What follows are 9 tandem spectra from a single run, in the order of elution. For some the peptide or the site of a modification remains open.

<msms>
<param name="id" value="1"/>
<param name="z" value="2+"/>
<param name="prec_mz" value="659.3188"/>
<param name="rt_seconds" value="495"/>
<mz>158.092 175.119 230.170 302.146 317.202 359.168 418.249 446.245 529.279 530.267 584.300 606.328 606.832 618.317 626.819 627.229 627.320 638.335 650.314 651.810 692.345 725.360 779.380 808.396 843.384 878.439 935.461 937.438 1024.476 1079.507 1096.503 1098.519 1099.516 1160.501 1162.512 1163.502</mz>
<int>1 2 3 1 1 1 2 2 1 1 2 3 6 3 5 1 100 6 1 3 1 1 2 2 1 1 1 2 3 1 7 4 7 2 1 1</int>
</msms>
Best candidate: (tmt)-SEM(ox)YSVGSGR
Reliability: 0.90
Fragment assignments:
* 627.320 = p-CH4SO++
* 230.170 = tag ion
* 779.380 = b5-CH4SO
* 808.396 = y8-CH4SO
* 175.119 = y1
* 418.249 = a2
* 446.245 = b2
* 937.438 = y9-CH4SO
* 725.360 = y7
* 692.345 = b4-CH4SO
* 302.146 = y3-NH3
* 650.314 = p-H2O++
* 359.168 = y4-NH3
* 529.279 = b3-CH4SO
* 158.092 = y1-NH3
* 317.202 = b1
* 843.384 = b5

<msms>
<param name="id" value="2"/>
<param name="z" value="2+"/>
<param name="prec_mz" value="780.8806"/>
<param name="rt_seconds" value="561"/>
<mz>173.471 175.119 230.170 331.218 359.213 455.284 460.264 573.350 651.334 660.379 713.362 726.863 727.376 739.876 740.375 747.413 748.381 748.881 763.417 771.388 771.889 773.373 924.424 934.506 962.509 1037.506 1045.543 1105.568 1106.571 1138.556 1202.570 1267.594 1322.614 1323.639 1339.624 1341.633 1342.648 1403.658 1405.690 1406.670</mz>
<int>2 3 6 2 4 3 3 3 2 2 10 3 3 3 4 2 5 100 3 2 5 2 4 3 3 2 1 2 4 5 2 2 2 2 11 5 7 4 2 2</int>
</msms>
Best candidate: (tmt)-ETISSTNM(ox)NYR
Reliability: 0.90
Fragment assignments:
* 748.881 = p-CH4SO++
* 230.170 = tag ion
* 1138.556 = y10-CH4SO
* 771.889 = p-H2O++
* 359.213 = b1
* 924.424 = y8-CH4SO
* 175.119 = y1
* 934.506 = a7
* 573.350 = b3
* 962.509 = b7
* 460.264 = b2
* 331.218 = a1
* 1037.506 = y9-CH4SO
* 747.413 = b5
* 660.379 = b4
* 1202.570 = y10
* 1045.543 = b8-CH4SO

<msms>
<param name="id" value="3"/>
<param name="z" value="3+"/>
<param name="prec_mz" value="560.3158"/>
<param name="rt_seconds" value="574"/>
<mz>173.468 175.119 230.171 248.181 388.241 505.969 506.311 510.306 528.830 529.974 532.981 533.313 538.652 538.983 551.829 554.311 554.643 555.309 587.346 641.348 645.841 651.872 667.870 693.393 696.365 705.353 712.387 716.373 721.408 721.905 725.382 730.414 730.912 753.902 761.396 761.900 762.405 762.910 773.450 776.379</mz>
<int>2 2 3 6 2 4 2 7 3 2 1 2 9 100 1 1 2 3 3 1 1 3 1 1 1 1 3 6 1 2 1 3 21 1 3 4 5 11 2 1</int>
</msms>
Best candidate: (tmt)-M(ox)EAAGALGSNK(tmt)R
Reliability: 0.90
Fragment assignments:
* 538.983 = p-CH4SO+++
* 712.387 = b6-CH4SO
* 230.171 = tag ion
* 587.346 = y10++
* 651.872 = y11++
* 773.450 = y5-NH3
* 175.119 = y1
* 554.643 = p-NH3+++
* 641.348 = b5-CH4SO
* 551.829 = y9++
* 776.379 = b6
* 705.353 = b5
* 554.311 = p-H2O+++

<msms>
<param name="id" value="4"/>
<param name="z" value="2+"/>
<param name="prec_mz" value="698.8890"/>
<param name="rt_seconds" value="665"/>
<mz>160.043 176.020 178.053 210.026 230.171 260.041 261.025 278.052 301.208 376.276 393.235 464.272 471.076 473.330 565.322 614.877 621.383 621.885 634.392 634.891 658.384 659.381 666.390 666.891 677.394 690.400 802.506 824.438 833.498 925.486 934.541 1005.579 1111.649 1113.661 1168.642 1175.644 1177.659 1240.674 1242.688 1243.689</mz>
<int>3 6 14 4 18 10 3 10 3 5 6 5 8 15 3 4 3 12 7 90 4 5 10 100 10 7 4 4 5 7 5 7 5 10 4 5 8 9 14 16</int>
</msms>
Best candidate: (tmt)-AM(ox)M(ox)AQLNK(tmt)
Reliability: 0.90
Fragment assignments:
* 666.891 = p-CH4SO++
* 230.171 = tag ion
* 393.235 = y5-NH3++
* 376.276 = y1
* 802.506 = y5
* 301.208 = b1

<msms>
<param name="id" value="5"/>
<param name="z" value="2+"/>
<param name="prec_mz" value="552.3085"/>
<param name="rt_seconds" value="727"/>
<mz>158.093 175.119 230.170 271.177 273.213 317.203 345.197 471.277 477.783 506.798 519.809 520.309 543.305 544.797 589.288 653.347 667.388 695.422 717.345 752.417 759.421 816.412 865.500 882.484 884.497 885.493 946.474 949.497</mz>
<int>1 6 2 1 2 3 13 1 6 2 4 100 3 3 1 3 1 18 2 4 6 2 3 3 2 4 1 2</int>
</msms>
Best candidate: (tmt)-DPM(ox)QVLR
Reliability: 0.99
Fragment assignments:
* 520.309 = p-CH4SO++
* 695.422 = y6-CH4SO
* 345.197 = b1
* 759.421 = y6
* 175.119 = y1
* 752.417 = b5-CH4SO
* 543.305 = p-H2O++
* 653.347 = b4-CH4SO
* 865.500 = b6-CH4SO
* 317.203 = a1
* 230.170 = tag ion
* 717.345 = b4
* 816.412 = b5
* 271.177 = y2-NH3
* 158.093 = y1-NH3
* 589.288 = b3

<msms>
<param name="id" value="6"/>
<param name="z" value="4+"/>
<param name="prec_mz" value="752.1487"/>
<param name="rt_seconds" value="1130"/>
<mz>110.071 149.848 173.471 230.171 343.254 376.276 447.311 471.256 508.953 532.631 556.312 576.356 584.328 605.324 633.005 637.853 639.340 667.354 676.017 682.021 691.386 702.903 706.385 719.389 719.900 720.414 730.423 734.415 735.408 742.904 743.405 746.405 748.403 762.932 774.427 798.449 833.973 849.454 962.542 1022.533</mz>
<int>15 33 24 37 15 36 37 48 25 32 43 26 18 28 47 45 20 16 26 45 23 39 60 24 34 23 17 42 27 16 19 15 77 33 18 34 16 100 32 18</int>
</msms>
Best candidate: (tmt)-DK(tmt)GGLSEEHLAAM(ox)TEITGDEAK(tmt)
Reliability: 0.99
Fragment assignments:
* 849.454 = y6
* 748.403 = y5
* 706.385 = b9++
* 471.256 = b9+++
* 637.853 = b8++
* 682.021 = b15+++
* 556.312 = b12+++
* 230.171 = tag ion
* 447.311 = y2
* 376.276 = y1
* 798.449 = b11++
* 762.932 = b10++
* 962.542 = y7
* 532.631 = b11+++
* 605.324 = b13+++
* 576.356 = y3
* 508.953 = b10+++
* 691.386 = y4
* 1022.533 = b15++
* 833.973 = b12++
* 110.071 = H immonium

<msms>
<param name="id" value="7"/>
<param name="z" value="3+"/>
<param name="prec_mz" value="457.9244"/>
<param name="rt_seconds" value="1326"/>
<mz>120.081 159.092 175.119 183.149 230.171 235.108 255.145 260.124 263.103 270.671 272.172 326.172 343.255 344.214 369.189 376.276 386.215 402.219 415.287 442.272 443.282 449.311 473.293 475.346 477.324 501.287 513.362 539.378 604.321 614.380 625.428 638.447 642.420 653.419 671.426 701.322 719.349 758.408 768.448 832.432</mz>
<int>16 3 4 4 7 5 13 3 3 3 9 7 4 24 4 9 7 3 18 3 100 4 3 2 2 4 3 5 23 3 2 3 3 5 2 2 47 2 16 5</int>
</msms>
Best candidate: (tmt)-NVPIDFANPR
Reliability: 0.99
Fragment assignments:
* 443.282 = b2
* 719.349 = y6
* 344.214 = b1
* 604.321 = y5
* 415.287 = a2
* 768.448 = b5
* 120.081 = F immonium
* 255.145 = y2-NH3
* 272.172 = y2
* 386.215 = y3
* 326.172 = int(PID)
* 230.171 = tag ion
* 832.432 = y7
* 653.419 = b4
* 235.108 = int(DF-CO)
* 175.119 = y1
* 369.189 = y3-NH3
* 263.103 = int(DF)
* 625.428 = a4

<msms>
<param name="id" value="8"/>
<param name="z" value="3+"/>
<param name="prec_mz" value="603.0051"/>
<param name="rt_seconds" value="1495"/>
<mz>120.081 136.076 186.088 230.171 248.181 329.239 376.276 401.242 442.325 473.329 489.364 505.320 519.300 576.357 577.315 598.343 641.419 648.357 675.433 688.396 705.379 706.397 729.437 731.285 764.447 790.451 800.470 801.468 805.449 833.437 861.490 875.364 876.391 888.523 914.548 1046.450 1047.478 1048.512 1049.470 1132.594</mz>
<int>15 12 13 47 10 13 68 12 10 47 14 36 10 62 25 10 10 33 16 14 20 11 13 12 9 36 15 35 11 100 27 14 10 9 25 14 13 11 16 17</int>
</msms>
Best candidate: (tmt)-EFAAGQIADVAEK(tmt)
Reliability: 0.99
Fragment assignments:
* 833.437 = b6
* 376.276 = y1
* 576.357 = y3
* 230.171 = tag ion
* 790.451 = y5
* 505.320 = y2
* 648.357 = b4
* 861.490 = y6
* 577.315 = b3
* 705.379 = b5
* 1132.594 = b9
* 120.081 = F immonium
* 186.088 = int(GQ)

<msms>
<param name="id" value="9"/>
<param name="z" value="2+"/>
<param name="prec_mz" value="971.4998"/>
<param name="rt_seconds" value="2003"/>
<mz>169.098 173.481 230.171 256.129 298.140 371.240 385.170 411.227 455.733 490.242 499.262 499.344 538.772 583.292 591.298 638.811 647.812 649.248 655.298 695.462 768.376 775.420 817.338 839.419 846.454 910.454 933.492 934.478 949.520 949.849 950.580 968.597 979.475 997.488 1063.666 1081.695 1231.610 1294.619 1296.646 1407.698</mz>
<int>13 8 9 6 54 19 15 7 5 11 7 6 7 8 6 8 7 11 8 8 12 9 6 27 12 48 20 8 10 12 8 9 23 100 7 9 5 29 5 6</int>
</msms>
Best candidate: (tmt)-WTVSLFSYNEDPVR
Reliability: 0.60
Fragment assignments:
* 371.240 = y3
* 230.171 = tag ion
* 655.298 = y11-NH3++
* 1407.698 = y12-H2O

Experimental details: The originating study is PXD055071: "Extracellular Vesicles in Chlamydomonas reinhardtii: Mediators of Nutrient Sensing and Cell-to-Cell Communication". Origin (species): Chlamydomonas reinhardtii. The sample: material: extracellular vesicles from culture medium. Digested with trypsin. Instrument used: Orbitrap Fusion. Fragmentation used: HCD.